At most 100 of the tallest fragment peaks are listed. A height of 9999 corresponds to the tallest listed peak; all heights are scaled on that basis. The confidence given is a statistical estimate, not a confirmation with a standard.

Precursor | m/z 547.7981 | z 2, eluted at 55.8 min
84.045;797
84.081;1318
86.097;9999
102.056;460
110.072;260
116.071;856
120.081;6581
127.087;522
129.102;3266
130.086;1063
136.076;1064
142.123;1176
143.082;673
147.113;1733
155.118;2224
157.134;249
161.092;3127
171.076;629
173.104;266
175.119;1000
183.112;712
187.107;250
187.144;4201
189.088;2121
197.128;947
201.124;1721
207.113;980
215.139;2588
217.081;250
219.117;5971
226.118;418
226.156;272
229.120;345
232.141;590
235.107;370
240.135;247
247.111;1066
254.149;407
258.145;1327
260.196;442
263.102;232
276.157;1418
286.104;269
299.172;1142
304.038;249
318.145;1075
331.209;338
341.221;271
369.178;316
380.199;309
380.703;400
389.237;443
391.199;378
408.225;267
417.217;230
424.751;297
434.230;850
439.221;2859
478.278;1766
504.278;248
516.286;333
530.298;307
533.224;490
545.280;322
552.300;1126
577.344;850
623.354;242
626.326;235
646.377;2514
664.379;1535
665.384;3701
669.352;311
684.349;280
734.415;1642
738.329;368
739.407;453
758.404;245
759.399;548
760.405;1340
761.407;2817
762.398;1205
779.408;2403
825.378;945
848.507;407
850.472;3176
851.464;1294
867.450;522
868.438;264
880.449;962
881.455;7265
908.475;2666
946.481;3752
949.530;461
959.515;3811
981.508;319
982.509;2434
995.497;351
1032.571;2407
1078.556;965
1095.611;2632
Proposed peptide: ITTDSVFVGR
Reliability: 99%
Modifications: none
Elemental formula: C48H79N13O16
Calculated monoisotopic mass: 1093.5768 Da
Bonds covered: 9 of 9
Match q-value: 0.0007
Measured neutral mass: 1093.582 Da
Peak identities:
86.097	imm L/I
120.081	imm F
187.144	a2
215.139	b2
779.408	y7
478.278	y4
664.379	y6
175.119	y1
880.449	y8
197.128	b2-18
577.344	y5
232.141	y2
331.209	y3
981.508	y9

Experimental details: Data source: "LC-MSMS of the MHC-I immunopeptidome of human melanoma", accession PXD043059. Species: Homo sapiens. Sample details: extract: MHC class I immunoprecipitated peptides. Data were acquired on peptides that had not been treated with a protease. MS used: orbitrap.